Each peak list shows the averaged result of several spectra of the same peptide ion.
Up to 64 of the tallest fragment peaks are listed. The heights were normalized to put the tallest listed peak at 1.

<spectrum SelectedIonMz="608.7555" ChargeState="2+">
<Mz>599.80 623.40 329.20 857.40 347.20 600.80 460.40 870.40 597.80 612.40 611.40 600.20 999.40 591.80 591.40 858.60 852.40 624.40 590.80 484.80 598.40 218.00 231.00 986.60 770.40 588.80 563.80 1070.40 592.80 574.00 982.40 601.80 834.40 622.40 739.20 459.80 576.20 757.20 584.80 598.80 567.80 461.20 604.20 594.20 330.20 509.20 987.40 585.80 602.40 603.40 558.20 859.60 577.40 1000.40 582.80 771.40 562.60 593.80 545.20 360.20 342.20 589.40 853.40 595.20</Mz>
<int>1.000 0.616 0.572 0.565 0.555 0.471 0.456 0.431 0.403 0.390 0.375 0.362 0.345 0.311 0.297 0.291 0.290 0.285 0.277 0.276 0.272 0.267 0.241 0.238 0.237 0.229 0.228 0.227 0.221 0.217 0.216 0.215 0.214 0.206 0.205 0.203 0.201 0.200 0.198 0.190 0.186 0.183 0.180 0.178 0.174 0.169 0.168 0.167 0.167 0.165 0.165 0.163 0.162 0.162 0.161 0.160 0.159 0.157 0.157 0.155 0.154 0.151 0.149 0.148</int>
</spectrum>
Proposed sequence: DDESM(ox)YIEAK
Estimated confidence: secure
Next best: none
Modified residues: oxidation on M5; Chemical formula: C50H77N11O22S; Monoisotopic mass: 1215.4965 Da; Share of listed intensity explained: 48%; Bond coverage: 8 of 9; Order not shown by the fragments: none
Fragment ions:
  231.00 b2
  329.20 y3-H2O
  342.20 b3-H2O
  347.20 y3
  360.20 b3
  460.40 y4
  461.20 y4 isotope
  576.20 b5-H2O
  594.20 b5
  599.80 precursor-H2O^2
  623.40 y5
  624.40 y5 isotope
  739.20 b6-H2O
  757.20 b6
  770.40 y6
  852.40 b7-H2O
  853.40 b7-H2O isotope
  857.40 y7
  858.60 y7 isotope
  870.40 b7
  986.60 y8
  987.40 y8 isotope
  999.40 b8
  1000.40 b8 isotope
  1070.40 b9

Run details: The sample was prepared from Danio rerio. Fragmentation type: CID. MS2 resolution: low (0.5 m/z tolerance).